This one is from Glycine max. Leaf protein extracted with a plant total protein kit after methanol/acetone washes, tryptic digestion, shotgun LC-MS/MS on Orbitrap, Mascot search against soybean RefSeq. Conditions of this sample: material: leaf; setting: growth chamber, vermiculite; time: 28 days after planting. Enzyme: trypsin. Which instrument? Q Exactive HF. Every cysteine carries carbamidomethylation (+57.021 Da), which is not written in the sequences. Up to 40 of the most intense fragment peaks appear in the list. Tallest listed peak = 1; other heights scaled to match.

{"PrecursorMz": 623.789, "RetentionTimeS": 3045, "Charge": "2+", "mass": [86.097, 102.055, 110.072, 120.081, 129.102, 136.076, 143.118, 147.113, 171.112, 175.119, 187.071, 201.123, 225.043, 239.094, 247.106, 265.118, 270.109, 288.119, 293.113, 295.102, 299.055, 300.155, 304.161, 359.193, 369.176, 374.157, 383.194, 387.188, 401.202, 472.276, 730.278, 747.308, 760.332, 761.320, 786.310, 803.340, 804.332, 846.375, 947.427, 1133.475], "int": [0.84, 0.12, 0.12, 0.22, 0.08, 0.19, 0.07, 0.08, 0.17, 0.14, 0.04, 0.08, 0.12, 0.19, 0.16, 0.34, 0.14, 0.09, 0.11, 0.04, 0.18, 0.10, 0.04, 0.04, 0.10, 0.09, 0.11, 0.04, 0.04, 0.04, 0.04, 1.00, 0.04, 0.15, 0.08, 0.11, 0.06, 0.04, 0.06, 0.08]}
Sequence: IGETVPGCEER, confident, 99%
PTMs: only the fixed ones | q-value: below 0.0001 | Precursor neutral mass: 1245.563 Da
Peak annotations: y1 at 175.119, y2 at 304.161, y6 at 747.308, y6(2+) at 374.157, y7 at 846.375, y8 at 947.427, b2 at 171.112, b3 at 300.155, b4 at 401.202, y6-NH3 at 730.278, b4-H2O at 383.194, a2 at 143.118, internal GE at 187.071, internal TV at 201.123, internal GET-H2O at 270.109, internal GET at 288.119, internal GETV at 387.188, L/I immonium at 86.097, E immonium at 102.055